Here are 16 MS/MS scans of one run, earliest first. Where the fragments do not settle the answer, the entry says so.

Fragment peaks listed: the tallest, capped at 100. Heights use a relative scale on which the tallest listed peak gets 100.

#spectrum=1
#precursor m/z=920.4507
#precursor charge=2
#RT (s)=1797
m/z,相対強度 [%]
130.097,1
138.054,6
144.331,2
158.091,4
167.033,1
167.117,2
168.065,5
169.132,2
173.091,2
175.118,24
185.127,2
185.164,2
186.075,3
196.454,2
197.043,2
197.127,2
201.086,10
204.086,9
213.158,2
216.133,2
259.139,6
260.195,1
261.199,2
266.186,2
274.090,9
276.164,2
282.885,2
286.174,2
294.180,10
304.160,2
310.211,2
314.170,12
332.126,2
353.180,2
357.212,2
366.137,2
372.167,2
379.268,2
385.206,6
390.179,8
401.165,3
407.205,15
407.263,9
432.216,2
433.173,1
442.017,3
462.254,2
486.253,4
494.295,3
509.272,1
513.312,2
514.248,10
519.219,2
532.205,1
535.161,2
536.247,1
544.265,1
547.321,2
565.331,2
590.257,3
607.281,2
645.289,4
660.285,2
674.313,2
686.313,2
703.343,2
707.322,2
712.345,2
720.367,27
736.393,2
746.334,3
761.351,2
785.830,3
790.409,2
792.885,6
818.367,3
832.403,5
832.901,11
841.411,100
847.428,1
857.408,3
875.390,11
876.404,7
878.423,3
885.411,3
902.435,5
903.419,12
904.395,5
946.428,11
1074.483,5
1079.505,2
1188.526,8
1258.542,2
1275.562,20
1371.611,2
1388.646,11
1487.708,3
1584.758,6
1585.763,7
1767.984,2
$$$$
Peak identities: no assignments
Candidates: no peptide assigned
Observed mass: 1838.887 Da

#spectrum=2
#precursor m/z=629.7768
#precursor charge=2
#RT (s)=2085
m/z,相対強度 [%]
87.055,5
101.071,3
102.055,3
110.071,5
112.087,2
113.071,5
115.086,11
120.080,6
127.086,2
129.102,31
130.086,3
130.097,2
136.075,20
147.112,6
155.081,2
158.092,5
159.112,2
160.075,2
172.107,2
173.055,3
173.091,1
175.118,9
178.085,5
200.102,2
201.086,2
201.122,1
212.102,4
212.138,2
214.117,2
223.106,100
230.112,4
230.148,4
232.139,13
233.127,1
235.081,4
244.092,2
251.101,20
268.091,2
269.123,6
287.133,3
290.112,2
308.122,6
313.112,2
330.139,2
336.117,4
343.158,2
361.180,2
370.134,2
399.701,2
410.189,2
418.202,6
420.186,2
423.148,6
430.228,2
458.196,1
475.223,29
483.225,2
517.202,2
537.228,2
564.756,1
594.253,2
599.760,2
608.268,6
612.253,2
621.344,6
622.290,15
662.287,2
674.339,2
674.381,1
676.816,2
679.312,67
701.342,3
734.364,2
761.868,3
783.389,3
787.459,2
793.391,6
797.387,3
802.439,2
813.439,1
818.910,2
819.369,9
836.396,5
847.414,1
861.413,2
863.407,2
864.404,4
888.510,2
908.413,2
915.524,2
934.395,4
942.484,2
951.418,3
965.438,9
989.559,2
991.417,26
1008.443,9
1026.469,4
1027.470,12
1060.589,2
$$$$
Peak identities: no assignments
Candidates: no reliable match
Observed mass: 1257.539 Da

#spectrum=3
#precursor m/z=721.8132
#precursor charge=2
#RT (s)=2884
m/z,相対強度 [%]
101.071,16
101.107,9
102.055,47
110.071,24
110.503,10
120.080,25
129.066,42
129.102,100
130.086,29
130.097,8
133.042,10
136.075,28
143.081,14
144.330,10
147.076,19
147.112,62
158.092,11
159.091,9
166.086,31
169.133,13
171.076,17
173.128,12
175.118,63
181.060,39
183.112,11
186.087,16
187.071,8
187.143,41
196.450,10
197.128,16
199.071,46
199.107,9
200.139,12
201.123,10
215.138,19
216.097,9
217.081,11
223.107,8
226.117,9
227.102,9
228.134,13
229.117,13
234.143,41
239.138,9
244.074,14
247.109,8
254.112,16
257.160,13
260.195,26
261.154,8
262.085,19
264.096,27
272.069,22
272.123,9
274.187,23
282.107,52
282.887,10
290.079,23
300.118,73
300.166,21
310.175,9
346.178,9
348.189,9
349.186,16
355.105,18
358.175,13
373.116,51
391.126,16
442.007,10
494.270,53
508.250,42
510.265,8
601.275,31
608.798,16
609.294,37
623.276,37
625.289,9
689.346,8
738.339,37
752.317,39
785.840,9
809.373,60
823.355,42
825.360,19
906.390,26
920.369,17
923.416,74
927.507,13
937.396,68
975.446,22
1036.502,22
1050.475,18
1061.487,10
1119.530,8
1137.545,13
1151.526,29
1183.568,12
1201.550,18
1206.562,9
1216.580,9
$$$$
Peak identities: no assignments
Candidates: no peptide assigned
Observed mass: 1441.612 Da

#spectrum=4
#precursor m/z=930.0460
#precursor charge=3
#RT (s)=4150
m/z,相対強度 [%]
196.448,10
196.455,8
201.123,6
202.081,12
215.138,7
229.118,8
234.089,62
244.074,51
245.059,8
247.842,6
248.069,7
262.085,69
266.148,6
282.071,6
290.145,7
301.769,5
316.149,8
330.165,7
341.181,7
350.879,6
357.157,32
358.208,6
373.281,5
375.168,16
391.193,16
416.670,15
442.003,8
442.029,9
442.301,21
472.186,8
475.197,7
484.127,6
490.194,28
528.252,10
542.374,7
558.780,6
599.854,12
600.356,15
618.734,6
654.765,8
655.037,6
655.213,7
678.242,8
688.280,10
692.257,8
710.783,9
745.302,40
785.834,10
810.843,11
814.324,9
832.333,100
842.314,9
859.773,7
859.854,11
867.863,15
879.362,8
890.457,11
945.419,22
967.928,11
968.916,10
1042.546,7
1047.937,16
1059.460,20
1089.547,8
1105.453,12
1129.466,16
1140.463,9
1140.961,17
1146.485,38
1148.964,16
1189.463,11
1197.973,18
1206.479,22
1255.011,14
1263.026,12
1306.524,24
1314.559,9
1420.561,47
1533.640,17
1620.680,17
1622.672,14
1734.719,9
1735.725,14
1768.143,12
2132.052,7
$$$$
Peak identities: no assignments
Candidates: none found
Observed mass: 2787.116 Da

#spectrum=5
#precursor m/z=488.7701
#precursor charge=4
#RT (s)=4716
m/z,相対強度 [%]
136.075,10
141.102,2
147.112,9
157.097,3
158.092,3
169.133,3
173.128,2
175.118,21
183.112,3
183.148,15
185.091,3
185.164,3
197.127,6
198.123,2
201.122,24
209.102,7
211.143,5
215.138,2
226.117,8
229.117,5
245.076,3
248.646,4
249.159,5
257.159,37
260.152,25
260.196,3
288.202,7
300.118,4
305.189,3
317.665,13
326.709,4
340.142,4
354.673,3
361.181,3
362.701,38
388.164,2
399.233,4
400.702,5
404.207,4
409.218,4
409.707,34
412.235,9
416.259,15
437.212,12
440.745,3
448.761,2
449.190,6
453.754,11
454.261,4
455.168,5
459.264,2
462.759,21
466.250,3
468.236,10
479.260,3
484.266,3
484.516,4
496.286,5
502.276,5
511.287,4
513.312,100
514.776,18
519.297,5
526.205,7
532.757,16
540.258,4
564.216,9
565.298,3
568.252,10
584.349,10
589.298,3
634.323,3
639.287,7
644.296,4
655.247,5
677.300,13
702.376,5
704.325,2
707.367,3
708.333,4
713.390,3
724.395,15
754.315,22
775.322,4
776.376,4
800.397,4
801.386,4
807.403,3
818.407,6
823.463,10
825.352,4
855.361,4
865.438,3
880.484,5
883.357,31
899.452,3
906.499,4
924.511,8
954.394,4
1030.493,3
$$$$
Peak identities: no assignments
Candidates: not identified
Observed mass: 1951.051 Da

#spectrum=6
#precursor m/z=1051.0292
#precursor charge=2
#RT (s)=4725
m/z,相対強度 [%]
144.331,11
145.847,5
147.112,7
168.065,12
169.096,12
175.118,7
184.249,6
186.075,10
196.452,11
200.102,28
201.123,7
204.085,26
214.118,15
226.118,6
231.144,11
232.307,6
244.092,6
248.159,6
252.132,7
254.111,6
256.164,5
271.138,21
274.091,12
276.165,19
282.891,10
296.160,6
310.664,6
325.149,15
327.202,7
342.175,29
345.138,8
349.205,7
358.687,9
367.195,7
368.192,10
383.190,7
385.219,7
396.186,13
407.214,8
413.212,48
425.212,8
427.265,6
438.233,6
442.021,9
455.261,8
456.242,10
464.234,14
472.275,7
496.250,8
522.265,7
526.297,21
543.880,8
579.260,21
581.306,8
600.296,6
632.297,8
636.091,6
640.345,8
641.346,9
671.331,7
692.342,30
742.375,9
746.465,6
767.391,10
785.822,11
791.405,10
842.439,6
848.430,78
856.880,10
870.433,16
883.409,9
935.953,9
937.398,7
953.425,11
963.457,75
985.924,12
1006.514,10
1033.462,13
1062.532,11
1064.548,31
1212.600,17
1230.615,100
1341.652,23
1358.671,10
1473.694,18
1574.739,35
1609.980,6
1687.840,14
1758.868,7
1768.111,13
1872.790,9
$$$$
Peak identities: no assignments
Candidates: no peptide assigned
Observed mass: 2100.044 Da

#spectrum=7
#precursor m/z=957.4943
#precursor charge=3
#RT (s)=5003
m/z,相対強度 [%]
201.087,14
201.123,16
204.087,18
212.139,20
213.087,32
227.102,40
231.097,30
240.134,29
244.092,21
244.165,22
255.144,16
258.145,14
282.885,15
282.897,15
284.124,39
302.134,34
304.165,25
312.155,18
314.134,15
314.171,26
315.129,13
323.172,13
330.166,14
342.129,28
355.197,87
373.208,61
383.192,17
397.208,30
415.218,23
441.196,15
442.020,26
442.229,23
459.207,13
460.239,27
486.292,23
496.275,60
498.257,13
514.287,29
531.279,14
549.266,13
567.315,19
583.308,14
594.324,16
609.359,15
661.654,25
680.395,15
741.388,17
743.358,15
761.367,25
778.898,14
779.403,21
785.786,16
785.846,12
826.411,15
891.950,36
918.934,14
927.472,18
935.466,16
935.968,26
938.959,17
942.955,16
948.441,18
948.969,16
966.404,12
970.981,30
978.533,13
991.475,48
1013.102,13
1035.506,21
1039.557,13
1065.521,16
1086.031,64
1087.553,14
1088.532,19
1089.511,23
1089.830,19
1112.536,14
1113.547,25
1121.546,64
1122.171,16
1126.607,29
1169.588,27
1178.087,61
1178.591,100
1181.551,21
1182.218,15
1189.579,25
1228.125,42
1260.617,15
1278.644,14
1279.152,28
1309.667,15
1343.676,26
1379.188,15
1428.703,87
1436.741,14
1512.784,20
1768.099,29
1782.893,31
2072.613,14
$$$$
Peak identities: no assignments
Candidates: no reliable match
Observed mass: 2869.461 Da

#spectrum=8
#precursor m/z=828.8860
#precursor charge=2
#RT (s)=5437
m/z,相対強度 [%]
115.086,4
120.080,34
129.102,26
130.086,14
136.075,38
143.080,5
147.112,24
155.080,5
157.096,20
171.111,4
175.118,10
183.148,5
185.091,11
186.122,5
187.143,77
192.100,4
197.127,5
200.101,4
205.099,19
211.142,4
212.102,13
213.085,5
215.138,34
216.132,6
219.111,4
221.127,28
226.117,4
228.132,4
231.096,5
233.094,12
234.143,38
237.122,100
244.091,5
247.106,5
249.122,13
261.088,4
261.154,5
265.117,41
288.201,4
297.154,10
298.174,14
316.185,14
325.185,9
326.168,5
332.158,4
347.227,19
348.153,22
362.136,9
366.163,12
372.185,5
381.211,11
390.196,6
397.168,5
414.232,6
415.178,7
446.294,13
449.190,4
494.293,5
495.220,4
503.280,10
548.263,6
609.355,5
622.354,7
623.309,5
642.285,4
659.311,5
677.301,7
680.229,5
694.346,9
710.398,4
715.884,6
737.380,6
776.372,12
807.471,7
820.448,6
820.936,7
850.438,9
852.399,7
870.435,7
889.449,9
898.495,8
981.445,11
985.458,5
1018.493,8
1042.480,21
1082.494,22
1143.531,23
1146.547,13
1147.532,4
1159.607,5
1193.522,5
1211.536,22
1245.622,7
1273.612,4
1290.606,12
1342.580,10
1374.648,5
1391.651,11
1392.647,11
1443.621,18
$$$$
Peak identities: no assignments
Candidates: unassigned
Observed mass: 1655.757 Da

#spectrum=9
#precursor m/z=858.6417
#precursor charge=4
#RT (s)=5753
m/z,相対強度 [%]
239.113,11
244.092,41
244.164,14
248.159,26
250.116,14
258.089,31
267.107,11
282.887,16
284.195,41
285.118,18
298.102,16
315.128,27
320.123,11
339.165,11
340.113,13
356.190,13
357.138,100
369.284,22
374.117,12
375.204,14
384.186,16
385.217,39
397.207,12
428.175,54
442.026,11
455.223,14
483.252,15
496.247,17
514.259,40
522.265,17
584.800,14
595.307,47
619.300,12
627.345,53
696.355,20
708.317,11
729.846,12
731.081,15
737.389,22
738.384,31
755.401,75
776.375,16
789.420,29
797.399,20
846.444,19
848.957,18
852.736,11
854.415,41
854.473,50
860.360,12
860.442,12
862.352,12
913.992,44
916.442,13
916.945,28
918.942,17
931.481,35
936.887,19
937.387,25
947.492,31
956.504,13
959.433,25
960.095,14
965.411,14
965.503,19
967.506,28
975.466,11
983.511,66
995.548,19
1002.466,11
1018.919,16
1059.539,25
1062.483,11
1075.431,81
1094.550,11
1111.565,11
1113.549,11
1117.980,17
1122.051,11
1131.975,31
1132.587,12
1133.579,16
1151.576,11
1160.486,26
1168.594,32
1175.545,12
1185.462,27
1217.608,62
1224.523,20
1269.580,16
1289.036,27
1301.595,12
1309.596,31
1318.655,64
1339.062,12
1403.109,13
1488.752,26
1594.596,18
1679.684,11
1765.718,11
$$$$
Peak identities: no assignments
Candidates: not identified
Observed mass: 3430.538 Da
Part of the spectrum fits: LIGLTGTQAQIEEVSR (2+, m/z 857.97): b3 284.195, y5 619.300, y7 860.442, y8 931.481, y9 1059.539, y11 1217.608, y12 1318.655

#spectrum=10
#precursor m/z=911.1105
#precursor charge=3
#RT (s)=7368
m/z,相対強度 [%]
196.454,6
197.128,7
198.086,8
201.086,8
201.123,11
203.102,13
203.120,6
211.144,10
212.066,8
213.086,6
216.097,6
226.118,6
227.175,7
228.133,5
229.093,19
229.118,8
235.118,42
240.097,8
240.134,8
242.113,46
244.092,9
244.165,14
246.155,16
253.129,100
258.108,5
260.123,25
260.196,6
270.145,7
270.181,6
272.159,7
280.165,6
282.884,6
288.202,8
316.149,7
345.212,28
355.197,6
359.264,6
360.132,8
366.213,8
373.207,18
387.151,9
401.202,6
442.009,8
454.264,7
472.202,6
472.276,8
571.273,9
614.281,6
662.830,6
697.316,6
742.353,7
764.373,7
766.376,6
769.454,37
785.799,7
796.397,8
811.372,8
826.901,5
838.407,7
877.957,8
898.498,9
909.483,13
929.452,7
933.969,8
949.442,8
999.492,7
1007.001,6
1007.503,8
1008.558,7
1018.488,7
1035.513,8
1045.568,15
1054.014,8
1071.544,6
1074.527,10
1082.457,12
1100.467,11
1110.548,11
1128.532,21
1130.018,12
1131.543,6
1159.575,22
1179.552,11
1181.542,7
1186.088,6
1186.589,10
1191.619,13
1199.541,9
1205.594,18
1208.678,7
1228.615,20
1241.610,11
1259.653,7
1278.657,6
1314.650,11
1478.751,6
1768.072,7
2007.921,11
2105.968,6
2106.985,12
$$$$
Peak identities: no assignments
Candidates: unidentified
Observed mass: 2730.310 Da

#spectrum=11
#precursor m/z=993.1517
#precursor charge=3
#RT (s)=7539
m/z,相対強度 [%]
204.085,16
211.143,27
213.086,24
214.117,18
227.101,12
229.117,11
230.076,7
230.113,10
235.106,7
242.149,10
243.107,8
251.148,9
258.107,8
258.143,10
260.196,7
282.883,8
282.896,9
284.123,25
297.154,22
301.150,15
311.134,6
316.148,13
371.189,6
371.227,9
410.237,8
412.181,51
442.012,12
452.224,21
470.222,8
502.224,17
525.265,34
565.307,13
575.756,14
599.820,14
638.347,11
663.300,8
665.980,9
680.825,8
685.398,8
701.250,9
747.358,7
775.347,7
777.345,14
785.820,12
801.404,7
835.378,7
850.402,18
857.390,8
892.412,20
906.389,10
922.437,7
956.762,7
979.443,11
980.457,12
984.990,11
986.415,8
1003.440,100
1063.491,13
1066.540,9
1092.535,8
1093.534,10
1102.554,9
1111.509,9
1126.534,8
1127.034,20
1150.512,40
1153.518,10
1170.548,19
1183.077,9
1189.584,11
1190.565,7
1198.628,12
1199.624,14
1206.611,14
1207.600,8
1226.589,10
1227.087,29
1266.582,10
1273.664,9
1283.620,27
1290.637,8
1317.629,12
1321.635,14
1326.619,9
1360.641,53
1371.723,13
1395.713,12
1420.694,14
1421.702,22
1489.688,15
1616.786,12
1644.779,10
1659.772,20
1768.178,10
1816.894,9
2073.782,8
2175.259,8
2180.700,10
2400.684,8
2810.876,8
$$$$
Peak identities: no assignments
Candidates: no peptide assigned
Observed mass: 2976.433 Da

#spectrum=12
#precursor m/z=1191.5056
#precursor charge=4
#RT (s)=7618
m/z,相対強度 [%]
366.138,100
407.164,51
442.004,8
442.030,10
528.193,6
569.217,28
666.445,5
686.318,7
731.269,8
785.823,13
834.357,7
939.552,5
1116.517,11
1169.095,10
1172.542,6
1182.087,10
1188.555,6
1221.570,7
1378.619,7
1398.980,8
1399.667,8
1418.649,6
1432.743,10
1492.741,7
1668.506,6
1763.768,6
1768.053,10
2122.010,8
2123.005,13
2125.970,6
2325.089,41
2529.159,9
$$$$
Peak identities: no assignments
Candidates: unidentified
Observed mass: 4761.993 Da

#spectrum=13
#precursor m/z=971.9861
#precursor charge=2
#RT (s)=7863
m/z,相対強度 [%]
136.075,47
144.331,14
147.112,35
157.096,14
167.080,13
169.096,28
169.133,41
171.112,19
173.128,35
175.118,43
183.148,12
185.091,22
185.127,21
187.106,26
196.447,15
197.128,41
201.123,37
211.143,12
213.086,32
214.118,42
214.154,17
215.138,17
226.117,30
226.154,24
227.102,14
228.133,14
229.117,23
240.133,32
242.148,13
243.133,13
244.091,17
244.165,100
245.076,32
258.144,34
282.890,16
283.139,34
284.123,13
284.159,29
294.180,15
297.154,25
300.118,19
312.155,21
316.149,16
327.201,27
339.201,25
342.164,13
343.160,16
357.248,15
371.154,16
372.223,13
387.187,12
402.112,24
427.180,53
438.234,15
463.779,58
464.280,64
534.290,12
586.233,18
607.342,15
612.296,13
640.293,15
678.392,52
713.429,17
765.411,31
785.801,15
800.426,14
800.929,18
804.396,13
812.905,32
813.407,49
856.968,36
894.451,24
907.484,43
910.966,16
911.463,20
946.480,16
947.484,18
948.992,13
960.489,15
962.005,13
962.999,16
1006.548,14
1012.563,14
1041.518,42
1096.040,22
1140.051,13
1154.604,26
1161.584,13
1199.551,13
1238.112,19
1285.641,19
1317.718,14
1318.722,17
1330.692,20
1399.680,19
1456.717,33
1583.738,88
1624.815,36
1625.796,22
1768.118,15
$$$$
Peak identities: no assignments
Candidates: unidentified
Observed mass: 1941.958 Da

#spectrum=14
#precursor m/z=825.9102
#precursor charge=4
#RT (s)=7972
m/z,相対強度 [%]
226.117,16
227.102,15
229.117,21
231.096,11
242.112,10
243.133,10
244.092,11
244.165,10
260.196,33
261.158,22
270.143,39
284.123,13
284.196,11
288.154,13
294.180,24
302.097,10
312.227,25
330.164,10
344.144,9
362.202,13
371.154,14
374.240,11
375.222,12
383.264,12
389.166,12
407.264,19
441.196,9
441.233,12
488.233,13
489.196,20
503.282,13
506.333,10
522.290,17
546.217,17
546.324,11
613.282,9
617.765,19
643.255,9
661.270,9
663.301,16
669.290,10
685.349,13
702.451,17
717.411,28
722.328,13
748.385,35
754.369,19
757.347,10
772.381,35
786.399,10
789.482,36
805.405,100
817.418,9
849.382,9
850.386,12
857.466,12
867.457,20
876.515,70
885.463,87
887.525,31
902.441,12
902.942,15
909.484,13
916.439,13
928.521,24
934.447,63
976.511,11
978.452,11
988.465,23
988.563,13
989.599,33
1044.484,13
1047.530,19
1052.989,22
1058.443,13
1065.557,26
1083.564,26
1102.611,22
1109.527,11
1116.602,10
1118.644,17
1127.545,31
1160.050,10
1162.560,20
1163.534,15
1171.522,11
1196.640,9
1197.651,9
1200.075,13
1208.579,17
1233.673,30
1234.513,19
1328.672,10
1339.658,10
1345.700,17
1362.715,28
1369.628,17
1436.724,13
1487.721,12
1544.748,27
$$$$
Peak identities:
m/z 260.196: y2
m/z 284.123: GPE internal
m/z 302.097: EGD internal
m/z 344.144: EVD internal
m/z 375.222: y3
m/z 441.196: PEVD internal
m/z 441.233: PTIE internal
m/z 489.196: PEFD internal
m/z 522.290: y4
m/z 613.282: PTIEGD internal
m/z 685.349: b7
m/z 748.385: y6
m/z 754.369: b8-H2O
m/z 772.381: b8
m/z 805.405: y7
m/z 857.466: a9
m/z 867.457: b9-H2O
m/z 885.463: b9
m/z 902.441: y16^2+
m/z 902.942: y16^2+ M+1
m/z 916.439: y8-H2O
m/z 934.447: y8
m/z 988.465: y18^2+
m/z 1047.530: y9
m/z 1052.989: y19^2+
m/z 1065.557: b11-H2O
m/z 1083.564: b11
m/z 1109.527: y20^2+
m/z 1127.545: b22^2+
m/z 1160.050: y21^2+
m/z 1162.560: y10
m/z 1196.640: b12
m/z 1197.651: b12 M+1
m/z 1200.075: y22-NH3^2+
m/z 1208.579: y22^2+
m/z 1487.721: y13
m/z 1544.748: y14
Candidates:
1. VKGDVDASLPTIEGDMKGPEVDIEGPEFDIK	99%
Calculated monoisotopic mass: 3299.6119 Da | Explained intensity: 44% | Source protein: AHNAK nucleoprotein (AHNAK, A0A671VWS5) | Organism: Sparus aurata | Observed mass: 3299.612 Da | Order taken from the database: V1-A7, G14-D15, M16-K17, P19-V21, P26-E27, I30-K31
Likely co-fragmented peptide: SATEVLDNFGVNENTGLTLEQVK (3+, m/z 826.75): y3 374.240, b4 389.166, b5 488.233, y4 503.282, y6 717.411, y9 988.563, y10 1102.611

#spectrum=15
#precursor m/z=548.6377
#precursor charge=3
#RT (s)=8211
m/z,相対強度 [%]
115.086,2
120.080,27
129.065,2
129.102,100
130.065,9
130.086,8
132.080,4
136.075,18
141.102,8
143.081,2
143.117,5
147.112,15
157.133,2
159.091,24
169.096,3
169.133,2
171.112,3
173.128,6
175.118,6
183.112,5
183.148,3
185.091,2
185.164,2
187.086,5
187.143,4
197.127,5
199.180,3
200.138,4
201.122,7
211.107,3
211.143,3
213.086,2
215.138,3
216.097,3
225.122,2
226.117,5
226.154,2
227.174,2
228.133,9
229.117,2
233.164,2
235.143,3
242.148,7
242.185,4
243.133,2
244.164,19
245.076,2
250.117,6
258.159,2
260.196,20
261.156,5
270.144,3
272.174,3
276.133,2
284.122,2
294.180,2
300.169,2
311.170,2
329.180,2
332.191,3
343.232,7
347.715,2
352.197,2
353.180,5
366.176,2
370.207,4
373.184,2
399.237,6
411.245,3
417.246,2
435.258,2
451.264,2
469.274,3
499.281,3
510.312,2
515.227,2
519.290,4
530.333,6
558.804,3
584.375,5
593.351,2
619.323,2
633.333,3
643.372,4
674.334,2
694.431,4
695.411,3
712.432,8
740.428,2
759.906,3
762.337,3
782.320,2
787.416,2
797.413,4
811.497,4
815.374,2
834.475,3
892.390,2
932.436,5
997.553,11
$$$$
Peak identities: no assignments
Candidates: unidentified
Observed mass: 1642.891 Da

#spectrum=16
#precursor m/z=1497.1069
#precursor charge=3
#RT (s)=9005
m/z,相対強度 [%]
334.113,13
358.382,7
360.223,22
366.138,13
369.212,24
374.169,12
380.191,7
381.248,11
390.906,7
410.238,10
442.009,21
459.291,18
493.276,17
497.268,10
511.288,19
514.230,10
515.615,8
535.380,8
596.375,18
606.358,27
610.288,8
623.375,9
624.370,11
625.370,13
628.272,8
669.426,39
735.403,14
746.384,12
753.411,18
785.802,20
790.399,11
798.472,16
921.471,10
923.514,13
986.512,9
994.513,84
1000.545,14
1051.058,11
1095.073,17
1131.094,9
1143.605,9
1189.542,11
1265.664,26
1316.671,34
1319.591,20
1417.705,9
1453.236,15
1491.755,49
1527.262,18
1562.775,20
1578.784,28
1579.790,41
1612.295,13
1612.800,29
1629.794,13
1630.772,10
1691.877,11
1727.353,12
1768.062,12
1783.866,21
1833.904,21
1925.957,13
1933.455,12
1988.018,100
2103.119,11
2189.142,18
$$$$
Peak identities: no assignments
Candidates: none found
Observed mass: 4488.299 Da

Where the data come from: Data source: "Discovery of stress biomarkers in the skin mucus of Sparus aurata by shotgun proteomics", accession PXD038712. Taxonomy: Sparus aurata. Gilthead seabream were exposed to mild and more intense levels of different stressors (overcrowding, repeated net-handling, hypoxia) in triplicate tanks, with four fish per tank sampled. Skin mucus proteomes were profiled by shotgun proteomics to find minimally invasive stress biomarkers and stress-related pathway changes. Recorded for this sample: material: skin mucus; treatment: hypoxia. enzyme=trypsin. Source instrument: Q Exactive.